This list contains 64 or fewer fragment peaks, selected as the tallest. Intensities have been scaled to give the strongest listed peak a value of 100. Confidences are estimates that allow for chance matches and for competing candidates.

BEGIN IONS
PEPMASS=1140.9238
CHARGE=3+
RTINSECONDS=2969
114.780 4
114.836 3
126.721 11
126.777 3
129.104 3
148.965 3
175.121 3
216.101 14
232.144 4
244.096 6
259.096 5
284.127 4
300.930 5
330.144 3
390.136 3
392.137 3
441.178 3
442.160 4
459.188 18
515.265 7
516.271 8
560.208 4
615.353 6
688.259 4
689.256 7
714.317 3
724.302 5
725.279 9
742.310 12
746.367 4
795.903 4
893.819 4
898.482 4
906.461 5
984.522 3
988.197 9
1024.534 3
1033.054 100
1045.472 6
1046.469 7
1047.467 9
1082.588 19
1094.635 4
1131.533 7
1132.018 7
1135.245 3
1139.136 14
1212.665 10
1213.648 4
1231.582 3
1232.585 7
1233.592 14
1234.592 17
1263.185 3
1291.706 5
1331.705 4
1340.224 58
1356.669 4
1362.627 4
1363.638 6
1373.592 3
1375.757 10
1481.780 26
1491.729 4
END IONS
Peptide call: NTNEPDAPGTFIVPPTEVQQTRPVTGIANSNR - very likely
Modifications: none; Monoisotopic mass: 3419.7070 Da; Error: +12.4 ppm; Intensity explained: 63%; Backbone bonds with an ion: 13 of 31; Measured neutral mass: 3419.750 Da
Annotation: 175.12 is y1; 984.52 is y18²⁺; 1033.05 is y19²⁺; 1082.59 is y20²⁺; 1139.14 is y21²⁺; 1212.67 is y22²⁺; 1263.19 is y23²⁺; 1291.71 is y24²⁺; 1340.22 is y25²⁺; 1375.76 is y26²⁺; 1481.78 is y28²⁺; 216.10 is b2; 330.14 is b3; 459.19 is b4; 742.31 is b7; 1356.67 is b13; 1024.53 is y19-NH3²⁺; 1331.71 is y25-NH3²⁺; 441.18 is b4-H2O; 442.16 is b4-NH3; 724.30 is b7-H2O; 725.28 is b7-NH3; 714.32 is a7; 1135.25 is prec-NH3³⁺; 244.10 is internal NE; 284.13 is internal PDA; 615.35 is internal PGTFIV

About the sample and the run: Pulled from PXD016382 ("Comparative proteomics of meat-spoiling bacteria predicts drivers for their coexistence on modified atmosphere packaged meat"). Experimental condition: material: bacterial cells; medium: meat simulation medium; time: exponential growth phase. For digestion, trypsin was used. Acquisition details: instrument Q Exactive HF-X, fragmentation HCD.